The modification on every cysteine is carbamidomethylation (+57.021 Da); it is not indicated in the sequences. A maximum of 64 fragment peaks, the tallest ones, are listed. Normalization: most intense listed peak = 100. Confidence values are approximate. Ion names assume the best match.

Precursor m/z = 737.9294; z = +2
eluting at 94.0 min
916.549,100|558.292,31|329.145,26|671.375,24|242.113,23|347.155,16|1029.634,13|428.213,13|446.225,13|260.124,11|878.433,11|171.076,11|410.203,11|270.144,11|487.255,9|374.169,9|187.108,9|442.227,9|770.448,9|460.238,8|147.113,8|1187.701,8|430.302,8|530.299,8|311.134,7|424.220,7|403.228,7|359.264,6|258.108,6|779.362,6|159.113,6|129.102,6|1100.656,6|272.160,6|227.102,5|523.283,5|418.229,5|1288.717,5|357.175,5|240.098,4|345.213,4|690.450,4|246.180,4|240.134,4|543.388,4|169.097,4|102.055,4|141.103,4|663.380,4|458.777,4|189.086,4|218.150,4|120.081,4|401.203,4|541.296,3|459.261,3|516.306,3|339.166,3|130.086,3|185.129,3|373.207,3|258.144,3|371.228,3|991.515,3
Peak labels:
147.113: y1 +K
246.180: y2 +V
359.264: y3 +I
430.302: y4 +A
543.388: y5 +L
690.450: y6 +F
916.549: y8 +PE
458.777: y8^2
1029.634: y9 +I
1187.701: y11 +SA
187.108: b2 +VS
446.225: b5 +TSA
129.102: y1-H2O
130.086: y1-NH3
169.097: b2-H2O
270.144: b3-H2O
357.175: b4-H2O
428.213: b5-H2O
541.296: b6-H2O
159.113: a2
418.229: a5
171.076: internal ST-H2O
185.129: internal AI
189.086: internal ST
227.102: internal PE
242.113: internal TSA-H2O
260.124: internal TSA
272.160: internal SAI
347.155: internal STSA
373.207: internal TSAI
374.169: internal PEF
487.255: internal IPEF
558.292: internal PEFLA
671.375: internal PEFLAI
102.055: imm E
120.081: imm F
Best hit: VSTSAIPEFLAIVK, high
PTMs: none
Calculated mass: 1473.8443 Da
Mass error: -0.0 ppm
Matched intensity: 69%
Bonds covered: 10 of 13
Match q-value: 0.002
From protein: Uncharacterized protein (LOC112288087, A0A2K1JXR7)
Protein positions: 124-137
Organism: Physcomitrium patens
Measured neutral mass: 1473.844 Da
Stretches of unproven order: V1-S2, S4-A5, P7-E8

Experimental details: The study covers Physcomitrium patens and Arabidopsis thaliana. Digestion of the proteins employed trypsin. MS instrument: Q Exactive.